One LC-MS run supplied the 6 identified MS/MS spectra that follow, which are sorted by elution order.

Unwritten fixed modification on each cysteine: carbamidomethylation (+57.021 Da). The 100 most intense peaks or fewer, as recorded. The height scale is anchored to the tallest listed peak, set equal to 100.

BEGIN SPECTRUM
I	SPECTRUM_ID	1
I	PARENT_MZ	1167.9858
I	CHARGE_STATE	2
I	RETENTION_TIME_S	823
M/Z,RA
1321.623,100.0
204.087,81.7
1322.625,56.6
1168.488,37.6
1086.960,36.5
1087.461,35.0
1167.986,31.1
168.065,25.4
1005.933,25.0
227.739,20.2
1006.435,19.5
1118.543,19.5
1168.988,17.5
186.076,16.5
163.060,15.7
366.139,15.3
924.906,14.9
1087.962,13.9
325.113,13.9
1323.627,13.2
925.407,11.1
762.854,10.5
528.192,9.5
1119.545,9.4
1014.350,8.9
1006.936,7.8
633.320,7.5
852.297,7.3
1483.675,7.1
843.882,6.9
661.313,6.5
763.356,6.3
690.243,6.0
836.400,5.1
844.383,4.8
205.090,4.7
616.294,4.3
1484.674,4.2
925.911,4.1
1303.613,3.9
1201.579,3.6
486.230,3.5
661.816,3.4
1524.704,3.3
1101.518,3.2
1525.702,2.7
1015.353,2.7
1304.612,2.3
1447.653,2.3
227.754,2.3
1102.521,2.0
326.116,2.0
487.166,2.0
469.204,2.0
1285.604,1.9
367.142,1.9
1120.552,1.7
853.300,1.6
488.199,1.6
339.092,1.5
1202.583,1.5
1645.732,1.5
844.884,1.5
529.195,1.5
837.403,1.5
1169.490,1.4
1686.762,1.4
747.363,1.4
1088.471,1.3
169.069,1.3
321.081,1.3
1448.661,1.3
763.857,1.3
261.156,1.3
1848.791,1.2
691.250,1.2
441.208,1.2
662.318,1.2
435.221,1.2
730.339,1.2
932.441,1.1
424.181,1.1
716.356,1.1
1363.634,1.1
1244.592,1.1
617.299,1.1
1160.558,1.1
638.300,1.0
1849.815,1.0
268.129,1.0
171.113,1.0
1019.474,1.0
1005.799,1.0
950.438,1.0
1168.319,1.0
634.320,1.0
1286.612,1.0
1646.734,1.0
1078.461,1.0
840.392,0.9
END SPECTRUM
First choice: VSGQNPTSSN(HexNAc2Hex5)K
Estimated confidence: 90%
Not ruled out: -
Molecular formula: C90H151N17O54; Calculated monoisotopic mass: 2333.9592 Da; Precursor error: -0.9 ppm; Matched intensity: 72%; Bonds covered: 6 of 10
Peak identities:
261.156 → y2
435.221 → y4
633.320 → y6
747.363 → y7
932.441 → y9
1019.474 → y10
486.230 → b5
616.294 → y6-NH3
730.339 → y7-NH3
469.204 → b5-NH3
168.065 → oxonium HexNAc-2H2O
186.076 → oxonium HexNAc-H2O
204.087 → oxonium HexNAc
366.139 → oxonium HexHexNAc
528.192 → oxonium Hex2HexNAc
661.313 → Y1++
762.854 → Y2++
843.882 → Y3++
924.906 → Y4++
1005.933 → Y5++
1118.543 → Y0
1321.623 → Y1
1524.704 → Y2
1686.762 → Y3
1848.791 → Y4
1167.986 → prec++
441.208 → internal QNPT
169.069 → oxonium HexNAc-2H2O isotope
205.090 → oxonium HexNAc isotope
367.142 → oxonium HexHexNAc isotope
529.195 → oxonium Hex2HexNAc isotope
617.299 → y6-NH3 isotope
634.320 → y6 isotope
661.816 → Y1++ isotope
662.318 → Y1++ 2nd isotope
763.356 → Y2++ isotope
763.857 → Y2++ 2nd isotope
844.383 → Y3++ isotope
844.884 → Y3++ 2nd isotope
925.407 → Y4++ isotope
925.911 → Y4++ 2nd isotope
1006.435 → Y5++ isotope
1006.936 → Y5++ 2nd isotope
1119.545 → Y0 isotope
1120.552 → Y0 2nd isotope
1168.488 → prec++ isotope
1168.988 → prec++ 2nd isotope
1169.490 → prec++ 3rd isotope
1322.625 → Y1 isotope
1323.627 → Y1 2nd isotope
1525.702 → Y2 isotope

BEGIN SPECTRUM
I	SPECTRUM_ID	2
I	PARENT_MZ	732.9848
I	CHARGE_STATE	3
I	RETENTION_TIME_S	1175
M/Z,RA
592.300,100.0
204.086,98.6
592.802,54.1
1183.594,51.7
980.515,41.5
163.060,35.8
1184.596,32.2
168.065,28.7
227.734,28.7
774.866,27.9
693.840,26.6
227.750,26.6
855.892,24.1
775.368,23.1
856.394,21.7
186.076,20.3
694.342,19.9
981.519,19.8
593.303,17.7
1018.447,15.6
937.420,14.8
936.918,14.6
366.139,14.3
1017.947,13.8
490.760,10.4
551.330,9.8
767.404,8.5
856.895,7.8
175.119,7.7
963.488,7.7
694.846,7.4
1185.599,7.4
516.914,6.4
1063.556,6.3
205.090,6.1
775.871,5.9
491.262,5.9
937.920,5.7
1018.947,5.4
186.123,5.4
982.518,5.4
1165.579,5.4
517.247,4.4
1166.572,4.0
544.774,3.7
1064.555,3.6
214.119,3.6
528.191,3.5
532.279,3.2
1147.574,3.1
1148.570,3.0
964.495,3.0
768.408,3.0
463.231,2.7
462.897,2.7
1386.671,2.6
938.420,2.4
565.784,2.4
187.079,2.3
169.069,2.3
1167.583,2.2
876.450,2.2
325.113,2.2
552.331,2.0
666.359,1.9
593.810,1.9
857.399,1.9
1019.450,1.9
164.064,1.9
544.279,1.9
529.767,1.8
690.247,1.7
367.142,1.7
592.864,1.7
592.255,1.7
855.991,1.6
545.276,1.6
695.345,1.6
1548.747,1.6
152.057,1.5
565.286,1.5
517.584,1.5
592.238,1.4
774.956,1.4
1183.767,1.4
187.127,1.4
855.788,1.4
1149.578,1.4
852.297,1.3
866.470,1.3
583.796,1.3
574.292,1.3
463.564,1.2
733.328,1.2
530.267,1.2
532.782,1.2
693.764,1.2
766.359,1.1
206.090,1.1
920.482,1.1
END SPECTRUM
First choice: N(HexNAc2Hex5)VTDTFKR
Estimated confidence: 90%
Not ruled out: -
Molecular formula: C88H145N15O49; Calculated monoisotopic mass: 2195.9316 Da; Precursor error: +0.5 ppm; Matched intensity: 79%; Bonds covered: 5 of 7
Peak identities:
175.119 → y1
551.330 → y4
666.359 → y5
767.404 → y6
866.470 → y7
214.119 → b2
186.123 → a2
168.065 → oxonium HexNAc-2H2O
186.076 → oxonium HexNAc-H2O
204.086 → oxonium HexNAc
366.139 → oxonium HexHexNAc
462.897 → Y2+++
490.760 → Y0++
516.914 → Y3+++
528.191 → oxonium Hex2HexNAc
592.300 → Y1++
693.840 → Y2++
774.866 → Y3++
855.892 → Y4++
936.918 → Y5++
980.515 → Y0
1183.594 → Y1
1386.671 → Y2
169.069 → oxonium HexNAc-2H2O isotope
187.079 → oxonium HexNAc-H2O isotope
187.127 → a2 isotope
205.090 → oxonium HexNAc isotope
367.142 → oxonium HexHexNAc isotope
463.231 → Y2+++ isotope
463.564 → Y2+++ 2nd isotope
491.262 → Y0++ isotope
517.247 → Y3+++ isotope
517.584 → Y3+++ 2nd isotope
552.331 → y4 isotope
592.802 → Y1++ isotope
593.303 → Y1++ 2nd isotope
593.810 → Y1++ 3rd isotope
694.342 → Y2++ isotope
694.846 → Y2++ 2nd isotope
695.345 → Y2++ 3rd isotope
768.408 → y6 isotope
775.368 → Y3++ isotope
775.871 → Y3++ 2nd isotope
856.394 → Y4++ isotope
856.895 → Y4++ 2nd isotope
857.399 → Y4++ 3rd isotope
937.420 → Y5++ isotope
937.920 → Y5++ 2nd isotope
938.420 → Y5++ 3rd isotope
981.519 → Y0 isotope
982.518 → Y0 2nd isotope
1184.596 → Y1 isotope
1185.599 → Y1 2nd isotope

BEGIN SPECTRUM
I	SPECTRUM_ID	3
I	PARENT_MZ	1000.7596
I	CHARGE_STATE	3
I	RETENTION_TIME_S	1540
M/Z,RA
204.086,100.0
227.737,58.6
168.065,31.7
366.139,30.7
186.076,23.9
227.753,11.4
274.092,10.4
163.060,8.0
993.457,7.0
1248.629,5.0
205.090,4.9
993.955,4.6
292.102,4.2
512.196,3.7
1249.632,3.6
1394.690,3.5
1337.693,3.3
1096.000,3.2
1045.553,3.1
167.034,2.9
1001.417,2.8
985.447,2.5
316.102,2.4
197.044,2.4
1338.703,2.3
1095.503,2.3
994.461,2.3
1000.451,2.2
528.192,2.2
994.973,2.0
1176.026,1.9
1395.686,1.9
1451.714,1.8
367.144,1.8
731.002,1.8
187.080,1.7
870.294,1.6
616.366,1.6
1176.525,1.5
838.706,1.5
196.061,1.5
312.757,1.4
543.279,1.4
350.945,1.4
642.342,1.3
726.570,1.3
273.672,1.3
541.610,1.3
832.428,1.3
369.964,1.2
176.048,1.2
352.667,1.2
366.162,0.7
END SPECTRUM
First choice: NVTDLVEGAK, glycosylated (about 1955 Da of glycan, composition uncertain)
Estimated confidence: 90%
Not ruled out: -
Peak identities:
616.366 → y6
832.428 → y8
543.279 → b5
642.342 → b6
168.065 → oxonium HexNAc-2H2O
186.076 → oxonium HexNAc-H2O
204.086 → oxonium HexNAc
274.092 → oxonium NeuAc-H2O
292.102 → oxonium NeuAc
366.139 → oxonium HexHexNAc
528.192 → oxonium Hex2HexNAc
1045.553 → Y0
1248.629 → Y1
1451.714 → Y2
187.080 → oxonium HexNAc-H2O isotope
205.090 → oxonium HexNAc isotope
367.144 → oxonium HexHexNAc isotope
1249.632 → Y1 isotope

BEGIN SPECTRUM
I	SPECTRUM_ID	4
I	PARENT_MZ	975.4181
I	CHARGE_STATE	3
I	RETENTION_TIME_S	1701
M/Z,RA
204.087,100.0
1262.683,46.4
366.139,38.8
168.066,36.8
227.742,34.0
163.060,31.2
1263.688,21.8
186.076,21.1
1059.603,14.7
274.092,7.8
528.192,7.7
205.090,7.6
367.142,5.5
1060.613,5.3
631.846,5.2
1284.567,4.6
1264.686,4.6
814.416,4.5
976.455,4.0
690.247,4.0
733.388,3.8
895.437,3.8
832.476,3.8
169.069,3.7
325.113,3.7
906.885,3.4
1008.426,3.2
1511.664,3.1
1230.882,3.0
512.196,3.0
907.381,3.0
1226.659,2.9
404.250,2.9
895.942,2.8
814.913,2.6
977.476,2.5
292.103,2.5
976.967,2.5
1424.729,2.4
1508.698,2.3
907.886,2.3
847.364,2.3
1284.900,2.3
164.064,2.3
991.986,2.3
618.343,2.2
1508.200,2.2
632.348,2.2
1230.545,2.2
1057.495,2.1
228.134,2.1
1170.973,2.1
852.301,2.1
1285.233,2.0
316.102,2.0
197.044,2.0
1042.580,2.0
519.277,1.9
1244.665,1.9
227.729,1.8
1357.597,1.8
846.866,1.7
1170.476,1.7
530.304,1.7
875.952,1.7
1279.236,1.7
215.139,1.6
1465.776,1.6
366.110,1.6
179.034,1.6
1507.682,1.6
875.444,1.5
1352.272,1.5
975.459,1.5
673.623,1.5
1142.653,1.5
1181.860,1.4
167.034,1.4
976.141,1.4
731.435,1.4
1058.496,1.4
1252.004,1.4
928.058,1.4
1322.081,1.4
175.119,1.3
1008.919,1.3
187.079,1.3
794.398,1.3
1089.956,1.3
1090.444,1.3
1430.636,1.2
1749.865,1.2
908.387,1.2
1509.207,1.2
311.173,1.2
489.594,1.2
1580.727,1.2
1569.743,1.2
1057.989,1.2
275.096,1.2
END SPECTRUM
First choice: NLTIVDSGLK, glycosylated (about 1865 Da of glycan, composition uncertain)
Estimated confidence: 90%
Not ruled out: -
Peak identities:
404.250 → y4
519.277 → y5
618.343 → y6
731.435 → y7
832.476 → y8
228.134 → b2
311.173 → b3-H2O
168.066 → oxonium HexNAc-2H2O
186.076 → oxonium HexNAc-H2O
204.087 → oxonium HexNAc
366.139 → oxonium HexHexNAc
528.192 → oxonium Hex2HexNAc
530.304 → Y0++
631.846 → Y1++
733.388 → Y2++
814.416 → Y3++
895.437 → Y4++
1059.603 → Y0
1262.683 → Y1
215.139 → internal LT
169.069 → oxonium HexNAc-2H2O isotope
187.079 → oxonium HexNAc-H2O isotope
205.090 → oxonium HexNAc isotope
367.142 → oxonium HexHexNAc isotope
632.348 → Y1++ isotope
814.913 → Y3++ isotope
895.942 → Y4++ isotope
1060.613 → Y0 isotope
1263.688 → Y1 isotope
1264.686 → Y1 2nd isotope

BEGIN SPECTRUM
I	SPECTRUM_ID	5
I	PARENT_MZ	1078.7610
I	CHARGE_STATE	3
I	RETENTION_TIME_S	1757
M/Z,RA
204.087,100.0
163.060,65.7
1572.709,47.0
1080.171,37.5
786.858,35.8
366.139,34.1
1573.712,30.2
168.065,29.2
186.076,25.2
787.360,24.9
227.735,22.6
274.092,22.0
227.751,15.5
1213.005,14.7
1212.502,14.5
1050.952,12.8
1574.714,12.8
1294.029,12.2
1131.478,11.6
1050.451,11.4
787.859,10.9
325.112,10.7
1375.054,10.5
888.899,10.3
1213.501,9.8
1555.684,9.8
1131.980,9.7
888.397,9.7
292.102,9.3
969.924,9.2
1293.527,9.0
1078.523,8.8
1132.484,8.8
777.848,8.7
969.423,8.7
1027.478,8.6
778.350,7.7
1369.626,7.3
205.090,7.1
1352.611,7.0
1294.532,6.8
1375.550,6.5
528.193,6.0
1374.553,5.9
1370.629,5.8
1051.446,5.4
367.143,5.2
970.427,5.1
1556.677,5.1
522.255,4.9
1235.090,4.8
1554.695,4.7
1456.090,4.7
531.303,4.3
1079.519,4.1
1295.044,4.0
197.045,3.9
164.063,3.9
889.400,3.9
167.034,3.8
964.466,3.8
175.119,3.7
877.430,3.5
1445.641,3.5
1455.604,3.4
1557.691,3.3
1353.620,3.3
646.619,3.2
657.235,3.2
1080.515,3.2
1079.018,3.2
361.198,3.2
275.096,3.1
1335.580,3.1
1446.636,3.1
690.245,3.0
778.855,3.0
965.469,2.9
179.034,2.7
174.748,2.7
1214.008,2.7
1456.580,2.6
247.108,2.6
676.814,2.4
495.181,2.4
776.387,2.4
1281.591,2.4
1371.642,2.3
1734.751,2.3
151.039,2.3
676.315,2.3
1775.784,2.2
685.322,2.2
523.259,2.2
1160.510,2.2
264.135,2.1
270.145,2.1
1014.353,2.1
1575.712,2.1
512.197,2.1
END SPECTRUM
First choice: QYNSTNMGLWR, glycosylated (about 1865 Da of glycan, composition uncertain)
Estimated confidence: 90%
Not ruled out: -
Peak identities:
175.119 → y1
361.198 → y2
531.303 → y4
776.387 → y6
877.430 → y7
964.466 → y8
264.135 → a2
168.065 → oxonium HexNAc-2H2O
186.076 → oxonium HexNAc-H2O
204.087 → oxonium HexNAc
366.139 → oxonium HexHexNAc
528.193 → oxonium Hex2HexNAc
646.619 → Y3+++
685.322 → Y0++
786.858 → Y1++
888.397 → Y2++
969.423 → Y3++
1050.451 → Y4++
1131.478 → Y5++
1369.626 → Y0
1572.709 → Y1
1775.784 → Y2
205.090 → oxonium HexNAc isotope
367.143 → oxonium HexHexNAc isotope
787.360 → Y1++ isotope
787.859 → Y1++ 2nd isotope
888.899 → Y2++ isotope
889.400 → Y2++ 2nd isotope
965.469 → y8 isotope
969.924 → Y3++ isotope
970.427 → Y3++ 2nd isotope
1050.952 → Y4++ isotope
1051.446 → Y4++ 2nd isotope
1131.980 → Y5++ isotope
1132.484 → Y5++ 2nd isotope
1370.629 → Y0 isotope
1371.642 → Y0 2nd isotope
1573.712 → Y1 isotope
1574.714 → Y1 2nd isotope
1575.712 → Y1 3rd isotope

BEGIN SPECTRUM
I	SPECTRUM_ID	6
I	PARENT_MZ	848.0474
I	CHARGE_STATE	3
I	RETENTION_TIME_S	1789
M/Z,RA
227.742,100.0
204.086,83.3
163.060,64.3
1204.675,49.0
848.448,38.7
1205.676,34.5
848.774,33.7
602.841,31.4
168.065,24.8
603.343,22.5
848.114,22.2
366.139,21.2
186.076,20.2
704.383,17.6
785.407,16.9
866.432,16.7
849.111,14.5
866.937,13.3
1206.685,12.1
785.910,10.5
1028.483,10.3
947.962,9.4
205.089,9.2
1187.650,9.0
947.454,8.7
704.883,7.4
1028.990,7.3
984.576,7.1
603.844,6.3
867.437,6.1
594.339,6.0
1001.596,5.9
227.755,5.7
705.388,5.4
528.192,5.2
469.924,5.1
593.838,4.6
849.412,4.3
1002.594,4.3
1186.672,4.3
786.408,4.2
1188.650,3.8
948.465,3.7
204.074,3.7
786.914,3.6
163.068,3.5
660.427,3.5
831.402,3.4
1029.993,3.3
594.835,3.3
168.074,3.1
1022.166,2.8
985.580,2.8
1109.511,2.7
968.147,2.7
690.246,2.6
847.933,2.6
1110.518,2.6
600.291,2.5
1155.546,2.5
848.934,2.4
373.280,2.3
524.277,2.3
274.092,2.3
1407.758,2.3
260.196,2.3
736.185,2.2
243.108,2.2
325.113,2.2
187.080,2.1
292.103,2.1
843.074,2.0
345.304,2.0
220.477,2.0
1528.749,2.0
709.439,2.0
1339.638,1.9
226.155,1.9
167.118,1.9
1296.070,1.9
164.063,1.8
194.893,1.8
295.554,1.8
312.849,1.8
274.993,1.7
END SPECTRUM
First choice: QNVSLSILK with an N-glycan of about 1541 Da, composition not settled
Estimated confidence: 90%
Not ruled out: -
Peak identities:
260.196 → y2
373.280 → y3
660.427 → y6
243.108 → b2
524.277 → b5-H2O
168.065 → oxonium HexNAc-2H2O
186.076 → oxonium HexNAc-H2O
204.086 → oxonium HexNAc
366.139 → oxonium HexHexNAc
469.924 → Y2+++
528.192 → oxonium Hex2HexNAc
602.841 → Y1++
704.383 → Y2++
785.407 → Y3++
866.432 → Y4++
947.454 → Y5++
1001.596 → Y0
1204.675 → Y1
1407.758 → Y2
187.080 → oxonium HexNAc-H2O isotope
205.089 → oxonium HexNAc isotope
603.343 → Y1++ isotope
603.844 → Y1++ 2nd isotope
704.883 → Y2++ isotope
705.388 → Y2++ 2nd isotope
785.910 → Y3++ isotope
786.408 → Y3++ 2nd isotope
786.914 → Y3++ 3rd isotope
866.937 → Y4++ isotope
867.437 → Y4++ 2nd isotope
947.962 → Y5++ isotope
948.465 → Y5++ 2nd isotope
1002.594 → Y0 isotope
1205.676 → Y1 isotope
1206.685 → Y1 2nd isotope

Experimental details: The peptides come from proteins digested with trypsin. MS/MS fragmentation: HCD.